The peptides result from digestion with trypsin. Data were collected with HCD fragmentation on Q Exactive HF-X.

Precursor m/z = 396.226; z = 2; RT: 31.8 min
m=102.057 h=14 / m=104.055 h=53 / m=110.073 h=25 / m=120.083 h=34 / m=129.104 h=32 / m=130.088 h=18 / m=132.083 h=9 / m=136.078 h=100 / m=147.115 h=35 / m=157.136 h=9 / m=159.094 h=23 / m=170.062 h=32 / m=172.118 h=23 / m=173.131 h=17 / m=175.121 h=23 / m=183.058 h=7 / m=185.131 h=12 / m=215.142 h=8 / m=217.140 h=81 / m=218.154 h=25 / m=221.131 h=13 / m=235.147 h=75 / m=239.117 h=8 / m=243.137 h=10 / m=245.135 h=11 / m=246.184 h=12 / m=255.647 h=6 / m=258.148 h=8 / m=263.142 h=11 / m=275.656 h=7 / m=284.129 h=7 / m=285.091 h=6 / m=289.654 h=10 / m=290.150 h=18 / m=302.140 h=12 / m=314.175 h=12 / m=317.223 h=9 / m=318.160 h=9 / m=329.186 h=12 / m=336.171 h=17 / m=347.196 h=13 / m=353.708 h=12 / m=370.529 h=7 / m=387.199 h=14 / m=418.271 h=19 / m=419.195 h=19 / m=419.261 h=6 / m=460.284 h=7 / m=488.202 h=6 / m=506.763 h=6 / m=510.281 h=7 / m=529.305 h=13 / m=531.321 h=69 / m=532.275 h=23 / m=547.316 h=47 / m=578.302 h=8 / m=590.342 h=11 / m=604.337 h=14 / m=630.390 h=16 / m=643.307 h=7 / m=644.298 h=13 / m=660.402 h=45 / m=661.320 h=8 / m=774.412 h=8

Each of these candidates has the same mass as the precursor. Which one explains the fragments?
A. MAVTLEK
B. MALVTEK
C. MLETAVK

Option: C; peptide: MLETAVK. Compare the matched b and y ions: 2 for A, 2 for B and 7 for C.

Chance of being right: 99%
Matched peaks:
* 147.115 = y1
* 246.184 = y2
* 317.223 = y3
* 418.271 = y4
* 547.316 = y5
* 660.402 = y6
* 245.135 = b2
* 129.104 = y1-H2O
* 130.088 = y1-NH3
* 529.305 = y5-H2O
* 217.140 = a2
* 284.129 = internal-ETA-H2O
* 302.140 = internal-ETA
* 102.057 = immonium E
* 104.055 = immonium M